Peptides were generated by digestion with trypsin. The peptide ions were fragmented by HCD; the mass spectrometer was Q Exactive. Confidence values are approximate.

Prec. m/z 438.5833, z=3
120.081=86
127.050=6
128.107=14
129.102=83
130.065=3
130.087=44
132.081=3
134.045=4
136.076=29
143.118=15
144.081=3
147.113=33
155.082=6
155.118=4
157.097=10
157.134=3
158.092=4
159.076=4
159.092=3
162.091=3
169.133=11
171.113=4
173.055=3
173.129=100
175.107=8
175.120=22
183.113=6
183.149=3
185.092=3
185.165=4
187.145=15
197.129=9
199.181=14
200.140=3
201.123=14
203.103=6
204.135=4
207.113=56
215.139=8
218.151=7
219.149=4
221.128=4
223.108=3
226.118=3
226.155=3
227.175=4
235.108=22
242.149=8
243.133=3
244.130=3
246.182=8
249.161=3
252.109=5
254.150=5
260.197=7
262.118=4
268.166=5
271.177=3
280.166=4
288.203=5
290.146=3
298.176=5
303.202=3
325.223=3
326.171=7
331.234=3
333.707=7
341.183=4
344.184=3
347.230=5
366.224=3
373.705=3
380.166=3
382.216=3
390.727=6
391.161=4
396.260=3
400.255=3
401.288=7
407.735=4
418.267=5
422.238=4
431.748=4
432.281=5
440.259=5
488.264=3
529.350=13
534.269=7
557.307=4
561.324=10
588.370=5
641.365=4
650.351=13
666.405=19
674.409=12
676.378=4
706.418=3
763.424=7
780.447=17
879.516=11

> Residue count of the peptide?
11 residues in total.

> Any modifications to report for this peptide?
No, none.

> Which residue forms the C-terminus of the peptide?
The residue is arginine (R).

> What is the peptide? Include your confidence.
SISFVNHQILR 99%

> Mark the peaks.
175.120 y1 +R; 288.203 y2 +L; 401.288 y3 +I; 529.350 y4 +Q; 666.405 y5 +H; 333.707 y5^2; 780.447 y6 +N; 390.727 y6^2; 879.516 y7 +V; 440.259 y7^2; 557.307 y9^2 +SF; 201.123 b2 +SI; 158.092 y1-NH3; 271.177 y2-NH3; 763.424 y6-NH3; 382.216 y6-NH3^2; 431.748 y7-NH3^2; 183.113 b2-H2O; 173.129 a2; 380.166 internal-NHQ; 120.081 imm. F